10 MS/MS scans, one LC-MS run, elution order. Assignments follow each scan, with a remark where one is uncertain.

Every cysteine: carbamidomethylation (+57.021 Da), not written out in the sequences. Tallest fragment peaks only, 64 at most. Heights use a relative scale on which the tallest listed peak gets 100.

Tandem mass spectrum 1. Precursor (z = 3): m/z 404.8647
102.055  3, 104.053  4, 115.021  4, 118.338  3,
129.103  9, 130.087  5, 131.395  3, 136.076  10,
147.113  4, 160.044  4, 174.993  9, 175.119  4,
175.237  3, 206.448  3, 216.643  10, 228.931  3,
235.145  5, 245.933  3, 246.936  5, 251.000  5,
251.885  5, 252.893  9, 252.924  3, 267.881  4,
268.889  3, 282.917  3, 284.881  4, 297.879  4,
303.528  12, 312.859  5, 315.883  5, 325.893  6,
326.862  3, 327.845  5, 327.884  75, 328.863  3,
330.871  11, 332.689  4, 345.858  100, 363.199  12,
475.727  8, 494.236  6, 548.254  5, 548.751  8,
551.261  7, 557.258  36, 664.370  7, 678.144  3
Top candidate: VYRNEGMSTR, 90%
Fragment ions: 175.119 (y1) | 363.199 (y3) | 494.236 (y4) | 551.261 (y5) | 475.727 (y8++) | 557.258 (y9++) | 548.254 (y9-H2O++) | 548.751 (y9-NH3++) | 235.145 (a2) | 102.055 (imm(E)) | 104.053 (imm(M)) | 136.076 (imm(Y))

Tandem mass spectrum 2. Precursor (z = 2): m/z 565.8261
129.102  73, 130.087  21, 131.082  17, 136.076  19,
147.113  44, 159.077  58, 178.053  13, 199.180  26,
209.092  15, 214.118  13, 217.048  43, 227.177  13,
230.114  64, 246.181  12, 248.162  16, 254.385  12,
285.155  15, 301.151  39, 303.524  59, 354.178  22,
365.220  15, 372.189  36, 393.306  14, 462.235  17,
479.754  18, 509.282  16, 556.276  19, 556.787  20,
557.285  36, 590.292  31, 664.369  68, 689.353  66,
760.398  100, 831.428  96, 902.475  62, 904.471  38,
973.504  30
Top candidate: no reliable match

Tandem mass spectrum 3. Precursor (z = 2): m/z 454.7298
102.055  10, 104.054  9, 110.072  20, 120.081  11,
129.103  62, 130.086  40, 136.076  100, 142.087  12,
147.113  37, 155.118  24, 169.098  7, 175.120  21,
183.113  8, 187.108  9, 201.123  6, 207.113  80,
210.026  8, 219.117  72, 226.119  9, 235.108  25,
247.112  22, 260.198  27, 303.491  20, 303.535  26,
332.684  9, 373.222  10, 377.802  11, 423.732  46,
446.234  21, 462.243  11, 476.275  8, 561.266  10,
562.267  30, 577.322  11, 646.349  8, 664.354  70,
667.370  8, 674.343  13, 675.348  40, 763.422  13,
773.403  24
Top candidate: no peptide assigned

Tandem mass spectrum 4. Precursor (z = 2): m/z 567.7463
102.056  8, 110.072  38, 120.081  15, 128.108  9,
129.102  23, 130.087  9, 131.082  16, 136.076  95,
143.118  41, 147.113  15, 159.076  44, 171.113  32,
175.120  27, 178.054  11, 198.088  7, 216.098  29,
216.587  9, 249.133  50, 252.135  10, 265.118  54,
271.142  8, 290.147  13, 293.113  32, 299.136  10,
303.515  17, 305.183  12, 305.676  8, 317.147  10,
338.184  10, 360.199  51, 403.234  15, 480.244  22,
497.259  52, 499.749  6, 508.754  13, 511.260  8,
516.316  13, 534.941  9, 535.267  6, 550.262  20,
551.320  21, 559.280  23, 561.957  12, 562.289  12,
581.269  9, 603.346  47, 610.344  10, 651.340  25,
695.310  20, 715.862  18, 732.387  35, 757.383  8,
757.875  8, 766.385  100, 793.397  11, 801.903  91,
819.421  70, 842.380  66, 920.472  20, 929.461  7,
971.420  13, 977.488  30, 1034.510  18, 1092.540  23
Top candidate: YEFNNEYR, 95%
Fragment ions: 175.120 (y1) | 338.184 (y2) | 581.269 (y4) | 695.310 (y5) | 842.380 (y6) | 971.420 (y7) | 293.113 (b2) | 265.118 (a2) | 102.056 (imm(E)) | 120.081 (imm(F)) | 136.076 (imm(Y))

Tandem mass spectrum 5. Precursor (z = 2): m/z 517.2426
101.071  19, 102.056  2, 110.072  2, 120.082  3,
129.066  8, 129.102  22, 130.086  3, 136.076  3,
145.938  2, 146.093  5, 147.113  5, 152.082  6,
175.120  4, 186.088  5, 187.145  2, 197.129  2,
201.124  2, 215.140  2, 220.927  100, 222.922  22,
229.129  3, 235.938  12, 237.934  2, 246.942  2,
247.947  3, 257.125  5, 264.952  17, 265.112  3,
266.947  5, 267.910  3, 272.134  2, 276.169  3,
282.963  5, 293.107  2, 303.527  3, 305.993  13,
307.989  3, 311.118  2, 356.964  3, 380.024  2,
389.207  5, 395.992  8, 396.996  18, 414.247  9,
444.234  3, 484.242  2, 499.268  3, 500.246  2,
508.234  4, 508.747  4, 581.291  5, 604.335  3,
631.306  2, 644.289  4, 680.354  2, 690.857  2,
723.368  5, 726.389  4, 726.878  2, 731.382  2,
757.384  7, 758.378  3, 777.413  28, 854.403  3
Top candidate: QGDTELQDK, 35% / another sequence or form, 65%
Fragment ions: 147.113 (y1) | 186.088 (b2) | 644.289 (b6) | 129.102 (y1-H2O) | 130.086 (y1-NH3) | 101.071 (a1) | 508.234 (precursor-H2O++) | 102.056 (imm(E))

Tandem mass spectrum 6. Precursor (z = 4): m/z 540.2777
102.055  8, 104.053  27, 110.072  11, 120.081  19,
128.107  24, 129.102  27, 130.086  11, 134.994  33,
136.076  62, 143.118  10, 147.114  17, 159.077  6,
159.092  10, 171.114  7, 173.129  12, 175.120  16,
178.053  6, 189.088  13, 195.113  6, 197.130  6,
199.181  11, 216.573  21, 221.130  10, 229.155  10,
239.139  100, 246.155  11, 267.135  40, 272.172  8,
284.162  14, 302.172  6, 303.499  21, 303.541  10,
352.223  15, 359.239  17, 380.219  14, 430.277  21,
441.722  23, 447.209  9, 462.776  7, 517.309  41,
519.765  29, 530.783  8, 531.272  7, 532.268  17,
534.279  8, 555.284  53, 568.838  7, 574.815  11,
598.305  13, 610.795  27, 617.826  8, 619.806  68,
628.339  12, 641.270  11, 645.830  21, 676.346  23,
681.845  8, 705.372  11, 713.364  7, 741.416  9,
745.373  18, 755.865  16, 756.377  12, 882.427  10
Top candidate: ATAEHVHFIGIGGYGMSAIAR, 99%
Fragment ions: 175.120 (y1) | 246.155 (y2) | 359.239 (y3) | 430.277 (y4) | 517.309 (y5) | 705.372 (y7) | 447.209 (b8++) | 532.268 (b10++) | 645.830 (b13++) | 755.865 (b15++) | 102.055 (imm(E)) | 104.053 (imm(M)) | 110.072 (imm(H)) | 120.081 (imm(F)) | 136.076 (imm(Y))

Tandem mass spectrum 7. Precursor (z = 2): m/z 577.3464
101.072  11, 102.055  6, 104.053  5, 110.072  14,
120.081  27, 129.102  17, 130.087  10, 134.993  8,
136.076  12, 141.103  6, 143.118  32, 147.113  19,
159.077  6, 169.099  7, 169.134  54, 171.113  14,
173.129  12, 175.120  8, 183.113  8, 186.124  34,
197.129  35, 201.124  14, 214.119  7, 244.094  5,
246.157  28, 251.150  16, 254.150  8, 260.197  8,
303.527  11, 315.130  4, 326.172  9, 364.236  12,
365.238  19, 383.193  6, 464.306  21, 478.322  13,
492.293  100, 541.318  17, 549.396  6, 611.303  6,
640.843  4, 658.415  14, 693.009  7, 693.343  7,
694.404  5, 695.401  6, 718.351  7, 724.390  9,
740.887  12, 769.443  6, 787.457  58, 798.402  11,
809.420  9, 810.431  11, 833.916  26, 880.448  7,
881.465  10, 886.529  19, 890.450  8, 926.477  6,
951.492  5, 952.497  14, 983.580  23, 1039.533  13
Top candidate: AVPVEGVELIK, 98%
Fragment ions: 147.113 (y1) | 260.197 (y2) | 658.415 (y6) | 787.457 (y7) | 886.529 (y8) | 983.580 (y9) | 492.293 (y9++) | 171.113 (b2) | 129.102 (y1-H2O) | 130.087 (y1-NH3) | 769.443 (y7-H2O) | 143.118 (a2) | 326.172 (int. PVE) | 383.193 (int. PVEG) | 611.303 (int. PVEGVE) | 102.055 (imm(E))

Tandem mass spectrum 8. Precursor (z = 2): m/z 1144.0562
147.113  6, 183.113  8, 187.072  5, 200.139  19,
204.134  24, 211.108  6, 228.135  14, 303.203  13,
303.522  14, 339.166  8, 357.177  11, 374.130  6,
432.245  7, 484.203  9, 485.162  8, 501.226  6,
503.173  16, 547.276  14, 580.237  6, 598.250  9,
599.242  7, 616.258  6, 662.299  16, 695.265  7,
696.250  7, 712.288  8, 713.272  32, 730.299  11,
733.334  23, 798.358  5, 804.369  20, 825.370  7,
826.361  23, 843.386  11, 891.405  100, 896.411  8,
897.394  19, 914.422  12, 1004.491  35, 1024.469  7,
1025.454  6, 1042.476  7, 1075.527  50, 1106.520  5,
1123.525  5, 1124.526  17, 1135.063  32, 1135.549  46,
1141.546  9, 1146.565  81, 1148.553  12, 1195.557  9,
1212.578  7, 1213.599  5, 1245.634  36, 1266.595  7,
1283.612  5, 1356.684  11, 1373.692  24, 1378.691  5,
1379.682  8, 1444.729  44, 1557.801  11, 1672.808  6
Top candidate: unidentified

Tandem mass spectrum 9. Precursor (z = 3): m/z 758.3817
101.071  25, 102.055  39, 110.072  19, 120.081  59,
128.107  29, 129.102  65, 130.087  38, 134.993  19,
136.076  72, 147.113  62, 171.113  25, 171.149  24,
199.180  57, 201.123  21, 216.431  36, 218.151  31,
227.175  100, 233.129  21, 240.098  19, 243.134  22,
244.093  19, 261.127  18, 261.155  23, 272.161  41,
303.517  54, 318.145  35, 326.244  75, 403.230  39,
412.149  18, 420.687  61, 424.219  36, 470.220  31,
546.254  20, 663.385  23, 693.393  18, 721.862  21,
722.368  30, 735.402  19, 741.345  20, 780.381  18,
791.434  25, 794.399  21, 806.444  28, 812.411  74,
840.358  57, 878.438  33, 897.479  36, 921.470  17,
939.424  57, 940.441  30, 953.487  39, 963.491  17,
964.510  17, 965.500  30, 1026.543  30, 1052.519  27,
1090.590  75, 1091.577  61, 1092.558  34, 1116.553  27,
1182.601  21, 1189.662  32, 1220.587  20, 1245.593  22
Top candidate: not identified

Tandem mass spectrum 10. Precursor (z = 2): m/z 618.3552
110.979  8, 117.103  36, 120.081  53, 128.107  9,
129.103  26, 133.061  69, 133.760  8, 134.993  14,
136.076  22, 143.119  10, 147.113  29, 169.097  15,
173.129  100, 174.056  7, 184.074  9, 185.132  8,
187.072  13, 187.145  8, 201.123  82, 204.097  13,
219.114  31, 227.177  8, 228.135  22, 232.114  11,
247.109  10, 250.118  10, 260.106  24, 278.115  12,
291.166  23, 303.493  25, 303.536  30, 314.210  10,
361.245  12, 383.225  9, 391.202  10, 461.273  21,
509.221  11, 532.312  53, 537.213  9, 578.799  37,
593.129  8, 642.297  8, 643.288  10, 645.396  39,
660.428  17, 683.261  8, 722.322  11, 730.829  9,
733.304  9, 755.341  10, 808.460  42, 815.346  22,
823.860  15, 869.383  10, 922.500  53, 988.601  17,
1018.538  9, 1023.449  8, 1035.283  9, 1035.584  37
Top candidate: not identified

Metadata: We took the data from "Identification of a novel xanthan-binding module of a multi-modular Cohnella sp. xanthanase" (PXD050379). Species: Cohnella sp. Conditions of this sample: strain: 56 VKM B-36720; genome: JAZDQE000000000; material: culture supernatant (secretome); extract: in-gel tryptic digest. Digestion enzyme: trypsin. Fragment spectra were generated by HCD and measured on Q Exactive HF.